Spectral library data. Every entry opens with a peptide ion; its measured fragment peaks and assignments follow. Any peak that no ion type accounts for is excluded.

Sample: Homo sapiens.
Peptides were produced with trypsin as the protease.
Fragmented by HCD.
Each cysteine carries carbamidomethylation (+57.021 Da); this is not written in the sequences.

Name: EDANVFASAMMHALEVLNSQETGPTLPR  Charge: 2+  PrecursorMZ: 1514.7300
120.0812;253 [immonium F]
175.1189;354 [y1+]
272.1725;336 [y2+]
409.2435;97 [PTLP internal]
511.2130;223 [b5-H2O+]
529.2271;91 [b5+]
583.3582;171 [y5+]
640.3795;207 [y6+]
741.4238;275 [y7+]
905.3995;89 [b9+]
1036.4519;97 [b10+]
1085.5557;271 [y10+]
1199.5990;516 [y11+]
1250.6206;86 [y23++]
1304.5514;221 [b12+]
1312.6899;440 [y12+]
1375.5919;205 [b13+]
1392.6898;254 [y26++]
1411.7476;284 [y13+]
1488.6698;233 [b14+]
1506.2334;1000 [prec-NH3++]
1540.7950;393 [y14+]
1617.7196;279 [b15+]
1653.8643;360 [y15+]
1724.9064;801 [y16+]
1829.8810;163 [b17+]
1861.9695;632 [y17+]
1993.0275;289 [y18+]
2124.0608;252 [y19+]
2195.0806;87 [y20+]
2282.1252;224 [y21+]
ID confidence: 0.90

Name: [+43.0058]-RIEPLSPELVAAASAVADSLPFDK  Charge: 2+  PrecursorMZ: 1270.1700
120.0808;172 [immonium F]
129.1022;131 [y1-H2O+]
130.0863;65 [y1-NH3+]
147.1126;116 [y1+]
183.1490;57 [PL-CO internal]
187.0710;52 [AD internal]
201.1233;67 [LS internal]
211.1435;50 [PL internal]
215.1388;54 [IE-CO internal]
217.1336;54 [PF-CO internal]
243.1338;55 [IE internal]
245.1294;56 [PF internal]
262.1394;152 [y2+]
360.1547;174 [PFD internal]
409.2123;132 [y3+]
442.2383;120 [b3+]
488.2508;67 [y4-H2O+]
506.2604;1000 [y4+]
619.3466;66 [y5+]
652.3790;60 [b5+]
660.3729;126 [b12++]
695.8866;85 [b13++]
706.3758;219 [y6+]
722.3869;69 [b6-NH3+]
739.4097;144 [b6+]
765.9182;74 [b15-H2O++]
766.4203;187 [b15-NH3++]
821.4059;81 [y7+]
892.4412;121 [y8+]
965.5070;73 [b8+]
991.5047;49 [y9+]
1062.5449;50 [y10+]
1078.5846;53 [b9+]
1149.5890;72 [y11+]
1177.6542;99 [b10+]
1220.6256;52 [y12+]
1248.6764;360 [b11+]
1261.1683;54 [prec-H2O++]
1261.6637;666 [prec-NH3++]
1291.6516;78 [y13+]
1319.7367;65 [b12+]
1362.6998;56 [y14+]
1390.7800;63 [b13+]
1647.9000;54 [b16+]
1816.9481;102 [b18-NH3+]
2006.0920;51 [a20+]
2017.0648;123 [b20-NH3+]
2034.0875;151 [b20+]
ID confidence: 0.99